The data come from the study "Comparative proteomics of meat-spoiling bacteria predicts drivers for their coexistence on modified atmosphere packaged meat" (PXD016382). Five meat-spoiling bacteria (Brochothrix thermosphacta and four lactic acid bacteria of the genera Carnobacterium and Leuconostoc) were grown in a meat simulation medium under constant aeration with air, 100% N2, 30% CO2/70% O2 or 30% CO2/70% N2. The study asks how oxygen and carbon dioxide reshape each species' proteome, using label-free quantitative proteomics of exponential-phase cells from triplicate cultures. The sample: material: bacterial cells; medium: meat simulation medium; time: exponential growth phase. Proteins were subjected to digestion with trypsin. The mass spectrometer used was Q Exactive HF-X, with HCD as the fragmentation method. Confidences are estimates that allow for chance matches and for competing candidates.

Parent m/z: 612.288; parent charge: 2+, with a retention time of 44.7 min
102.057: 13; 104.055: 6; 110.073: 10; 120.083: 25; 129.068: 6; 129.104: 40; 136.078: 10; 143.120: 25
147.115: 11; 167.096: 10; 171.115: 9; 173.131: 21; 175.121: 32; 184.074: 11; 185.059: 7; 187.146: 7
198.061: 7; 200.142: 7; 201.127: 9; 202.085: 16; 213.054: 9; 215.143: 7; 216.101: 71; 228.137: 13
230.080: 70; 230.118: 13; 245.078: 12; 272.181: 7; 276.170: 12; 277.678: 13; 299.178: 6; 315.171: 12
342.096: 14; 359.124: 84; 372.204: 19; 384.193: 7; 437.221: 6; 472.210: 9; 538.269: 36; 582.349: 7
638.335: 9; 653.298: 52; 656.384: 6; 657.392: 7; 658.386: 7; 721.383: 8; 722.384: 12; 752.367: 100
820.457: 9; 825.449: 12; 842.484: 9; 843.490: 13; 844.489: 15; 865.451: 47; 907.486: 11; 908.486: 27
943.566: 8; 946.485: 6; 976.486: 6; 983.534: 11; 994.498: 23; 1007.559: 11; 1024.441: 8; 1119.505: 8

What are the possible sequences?
NDEIVDTFDR (prob. 0.99)

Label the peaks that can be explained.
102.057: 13 imm E; 104.055: 6 ?; 110.073: 10 ?; 120.083: 25 imm F; 129.068: 6 ?; 129.104: 40 ?; 136.078: 10 ?; 143.120: 25 ?
147.115: 11 ?; 167.096: 10 ?; 171.115: 9 ?; 173.131: 21 ?; 175.121: 32 y1; 184.074: 11 ?; 185.059: 7 ?; 187.146: 7 ?
198.061: 7 ?; 200.142: 7 ?; 201.127: 9 ?; 202.085: 16 a2; 213.054: 9 b2-NH3; 215.143: 7 ?; 216.101: 71 ?; 228.137: 13 ?
230.080: 70 b2; 230.118: 13 ?; 245.078: 12 internal DE; 272.181: 7 ?; 276.170: 12 ?; 277.678: 13 ?; 299.178: 6 ?; 315.171: 12 ?
342.096: 14 b3-NH3; 359.124: 84 b3; 372.204: 19 ?; 384.193: 7 ?; 437.221: 6 y3; 472.210: 9 b4; 538.269: 36 y4; 582.349: 7 ?
638.335: 9 ?; 653.298: 52 y5; 656.384: 6 ?; 657.392: 7 ?; 658.386: 7 ?; 721.383: 8 ?; 722.384: 12 ?; 752.367: 100 y6
820.457: 9 ?; 825.449: 12 ?; 842.484: 9 ?; 843.490: 13 ?; 844.489: 15 ?; 865.451: 47 y7; 907.486: 11 ?; 908.486: 27 ?
943.566: 8 ?; 946.485: 6 ?; 976.486: 6 y8-H2O; 983.534: 11 ?; 994.498: 23 y8; 1007.559: 11 ?; 1024.441: 8 ?; 1119.505: 8 ?